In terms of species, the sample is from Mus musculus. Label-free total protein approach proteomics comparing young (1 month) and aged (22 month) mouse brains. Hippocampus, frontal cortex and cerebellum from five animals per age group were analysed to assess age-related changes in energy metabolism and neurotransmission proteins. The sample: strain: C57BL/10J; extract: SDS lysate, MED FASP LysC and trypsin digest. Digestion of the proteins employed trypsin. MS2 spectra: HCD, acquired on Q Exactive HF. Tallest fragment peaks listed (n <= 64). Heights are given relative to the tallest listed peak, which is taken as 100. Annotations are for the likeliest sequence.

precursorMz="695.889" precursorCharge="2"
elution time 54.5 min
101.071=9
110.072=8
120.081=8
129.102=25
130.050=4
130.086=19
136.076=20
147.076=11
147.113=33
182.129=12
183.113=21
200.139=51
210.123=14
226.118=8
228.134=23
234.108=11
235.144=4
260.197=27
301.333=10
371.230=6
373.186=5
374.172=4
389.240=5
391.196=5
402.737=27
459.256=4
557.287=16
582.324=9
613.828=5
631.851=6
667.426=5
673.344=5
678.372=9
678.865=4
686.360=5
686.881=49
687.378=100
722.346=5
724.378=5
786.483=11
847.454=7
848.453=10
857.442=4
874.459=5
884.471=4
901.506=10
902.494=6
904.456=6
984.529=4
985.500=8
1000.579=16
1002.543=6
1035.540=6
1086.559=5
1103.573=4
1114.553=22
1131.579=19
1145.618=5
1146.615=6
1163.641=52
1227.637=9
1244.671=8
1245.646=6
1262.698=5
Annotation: 101.071 [a1]; 129.102 [y1-18]; 130.086 [y1-17]; 136.076 [Imm-Y]; 147.113 [y1]; 200.139 [a2]; 210.123 [b2-18]; 228.134 [b2]; 260.197 [y2]; 371.230 [y3-18]; 373.186 [b3-18]; 374.172 [b3-17]; 389.240 [y3]; 391.196 [b3]; 557.287 [b9-18^2+]; 582.324 [y9^2+]; 613.828 [b10-18^2+]; 686.881 [prec-18^2+]; 687.378 [prec-17^2+]; 786.483 [y6]; 901.506 [y7]; 984.529 [b8-18]; 1000.579 [y8]; 1002.543 [b8]; 1114.553 [b9-17]; 1131.579 [b9]; 1146.615 [y9-17]; 1163.641 [y9]; 1227.637 [b10-17]; 1244.671 [b10]
ID: QVYVDRLQELK
P(correct): 0.99
Mods: none | Monoisotopic mass: 1389.7616 Da | Bonds covered: 7 of 10 | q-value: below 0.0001 | Protein's organism: Mus musculus | Neutral mass: 1389.763 Da | Residues whose order the peaks leave open: Q1-V2, R6-Q8